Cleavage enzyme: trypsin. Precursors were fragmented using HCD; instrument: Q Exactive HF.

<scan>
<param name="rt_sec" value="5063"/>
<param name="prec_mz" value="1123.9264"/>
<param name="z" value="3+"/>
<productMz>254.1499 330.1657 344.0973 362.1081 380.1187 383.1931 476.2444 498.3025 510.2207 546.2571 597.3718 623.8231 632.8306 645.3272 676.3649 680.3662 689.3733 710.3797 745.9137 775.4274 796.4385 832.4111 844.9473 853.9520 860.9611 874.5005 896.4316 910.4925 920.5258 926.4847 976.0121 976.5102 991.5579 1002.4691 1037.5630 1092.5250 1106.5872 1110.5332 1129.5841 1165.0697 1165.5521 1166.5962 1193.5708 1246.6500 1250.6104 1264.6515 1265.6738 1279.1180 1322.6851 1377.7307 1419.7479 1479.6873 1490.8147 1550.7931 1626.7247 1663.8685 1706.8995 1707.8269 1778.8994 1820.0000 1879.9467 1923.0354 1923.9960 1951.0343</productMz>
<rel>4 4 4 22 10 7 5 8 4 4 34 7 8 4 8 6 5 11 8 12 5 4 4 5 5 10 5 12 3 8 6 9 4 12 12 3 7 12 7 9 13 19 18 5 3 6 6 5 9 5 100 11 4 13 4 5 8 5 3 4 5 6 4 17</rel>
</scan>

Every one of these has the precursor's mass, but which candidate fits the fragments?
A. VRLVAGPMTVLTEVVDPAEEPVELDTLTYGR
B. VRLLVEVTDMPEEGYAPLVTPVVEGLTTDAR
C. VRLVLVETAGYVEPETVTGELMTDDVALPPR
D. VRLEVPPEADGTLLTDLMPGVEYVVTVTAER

The answer is VRLEVPPEADGTLLTDLMPGVEYVVTVTAER, option D.

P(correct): 0.99
Assignments: 1419.7479 (y13) | 597.3718 (b5) | 1166.5962 (y10) | 1951.0343 (b18) | 1550.7931 (y14) | 775.4274 (y7) | 910.4925 (b17++) | 1037.5630 (y9) | 710.3797 (y13++) | 874.5005 (y8) | 1322.6851 (y12) | 976.5102 (b18++ isotope) | 676.3649 (y6) | 1706.8995 (b16) | 632.8306 (b12++) | 745.9137 (b14++) | 498.3025 (b4) | 383.1931 (int(PGVE)) | 623.8231 (b12-H2O++) | 1106.5872 (b10) | 1265.6738 (y11) | 1923.0354 (a18) | 976.0121 (b18++) | 680.3662 (b13-H2O++) | 1264.6515 (b12) | 1377.7307 (b13) | 853.9520 (b16++) | 689.3733 (b13++) | 476.2444 (y4) | 1879.9467 (y17) | 796.4385 (b15++) | 1246.6500 (b12-H2O) | 1663.8685 (y15) | 510.2207 (int(PPEAD)) | 1820.0000 (b17) | 546.2571 (int(PGVEY)) | 645.3272 (int(PGVEYV)) | 254.1499 (int(PGV)) | 844.9473 (b16-H2O++) | 991.5579 (b9) | 1490.8147 (b14) | 330.1657 (int(LTD)) | 920.5258 (b8) | 1778.8994 (y16)